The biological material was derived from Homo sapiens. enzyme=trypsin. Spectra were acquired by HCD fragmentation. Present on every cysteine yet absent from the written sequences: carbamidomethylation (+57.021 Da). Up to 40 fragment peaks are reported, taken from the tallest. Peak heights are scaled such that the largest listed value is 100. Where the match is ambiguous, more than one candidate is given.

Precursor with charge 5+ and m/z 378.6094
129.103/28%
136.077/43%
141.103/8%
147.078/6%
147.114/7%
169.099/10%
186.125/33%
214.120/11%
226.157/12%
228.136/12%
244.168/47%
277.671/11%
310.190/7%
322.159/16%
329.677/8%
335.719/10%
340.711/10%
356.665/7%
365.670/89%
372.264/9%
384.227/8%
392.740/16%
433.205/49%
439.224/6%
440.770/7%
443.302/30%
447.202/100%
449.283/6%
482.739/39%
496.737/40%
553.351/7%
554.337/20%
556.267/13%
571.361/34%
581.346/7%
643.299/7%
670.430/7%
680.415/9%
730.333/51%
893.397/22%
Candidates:
* SSFRHDYVLNVQAKPK (0.99)
Elemental formula: C85H133N25O24; Monoisotopic mass: 1887.9955 Da; Intensity explained: 79%; Cleavages seen: 10 of 15; Protein match: Carbonic anhydrase 5B, mitochondrial (CA5B, Q9Y2D0); Residues: 294-309; Protein's organism: Homo sapiens; Measured neutral mass: 1888.011 Da; Residues the ladder does not order: S1-D6
Peak annotations:
147.114 → y_1 +K
244.168 → y_2 +P
372.264 → y_3 +K
443.302 → y_4 +A
571.361 → y_5 +Q
670.430 → y_6 +V
335.719 → y_6(2+)
392.740 → y_7(2+) +N
449.283 → y_8(2+) +L
730.333 → b_6
365.670 → b_6(2+)
893.397 → b_7 +Y
447.202 → b_7(2+)
496.737 → b_8(2+) +V
129.103 → y_1-H2O
226.157 → y_2-H2O
554.337 → y_5-NH3
277.671 → y_5-NH3(2+)
384.227 → y_7-NH3(2+)
440.770 → y_8-NH3(2+)
356.665 → b_6-H2O(2+)
147.078 → a_2
186.125 → int. NV-CO
214.120 → int. NV
228.136 → int. LN
556.267 → int. FRHD
136.077 → imm Y